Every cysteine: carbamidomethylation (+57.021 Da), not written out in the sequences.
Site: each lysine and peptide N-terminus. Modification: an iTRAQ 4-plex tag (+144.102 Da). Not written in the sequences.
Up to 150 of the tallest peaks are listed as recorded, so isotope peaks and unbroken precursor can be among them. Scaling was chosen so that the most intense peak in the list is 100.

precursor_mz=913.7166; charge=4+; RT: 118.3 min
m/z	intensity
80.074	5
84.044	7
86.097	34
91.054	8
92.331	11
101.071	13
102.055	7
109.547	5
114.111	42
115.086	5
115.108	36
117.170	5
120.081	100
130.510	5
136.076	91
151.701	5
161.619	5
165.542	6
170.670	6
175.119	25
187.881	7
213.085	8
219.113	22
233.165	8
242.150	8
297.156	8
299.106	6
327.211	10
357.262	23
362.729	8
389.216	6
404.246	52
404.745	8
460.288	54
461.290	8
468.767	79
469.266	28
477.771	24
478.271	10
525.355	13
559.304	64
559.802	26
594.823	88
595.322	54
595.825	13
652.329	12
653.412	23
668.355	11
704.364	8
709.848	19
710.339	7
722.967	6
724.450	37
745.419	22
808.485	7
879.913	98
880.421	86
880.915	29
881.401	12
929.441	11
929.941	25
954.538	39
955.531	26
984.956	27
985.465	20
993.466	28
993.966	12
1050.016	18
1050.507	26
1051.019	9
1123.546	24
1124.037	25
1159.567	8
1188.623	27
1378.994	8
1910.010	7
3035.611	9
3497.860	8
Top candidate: VLPAQATEYAFAFIQVPQDDDARTDAVDSVVR - 99%
Modified residues: only the fixed ones | Neutral mass: 3650.837 Da | Order not fixed by the main ion series: V1-L2, P3-A4, T7-E8, Y9-A10, F11-A12, P17-D19, R23-D25, A26-D28, S29-V31
Ion assignments: 84.044: imm(E-H2O), 86.097: imm(L/I), 101.071: imm(Q), 102.055: imm(E), 114.111: reporter ion, 115.108: reporter ion, 120.081: imm(F), 136.076: imm(Y), 175.119: y1, 219.113: int(AF), 242.150: int(IQ), 297.156: int(PAQ), 357.262: b2, 389.216: int(FIQ), 460.288: y4, 461.290: y4 isotope, 525.355: b4, 559.304: y10++, 559.802: y10++ isotope, 594.823: y11++, 595.322: y11++ isotope, 595.825: y11++ 2nd isotope, 652.329: y12++, 653.412: b5, 709.848: y13++, 724.450: b6, 745.419: y7, 879.913: y16++, 880.421: y16++ isotope, 929.441: y17++, 954.538: b8, 984.956: y18-NH3++, 985.465: y18-NH3++ isotope, 993.466: y18++, 993.966: y18++ isotope, 1050.016: y19++, 1123.546: y20++, 1188.623: b10

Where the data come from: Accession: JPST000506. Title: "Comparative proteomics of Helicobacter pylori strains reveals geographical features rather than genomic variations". Experimental condition: organism: Helicobacter pylori. The proteins underwent trypsin digestion.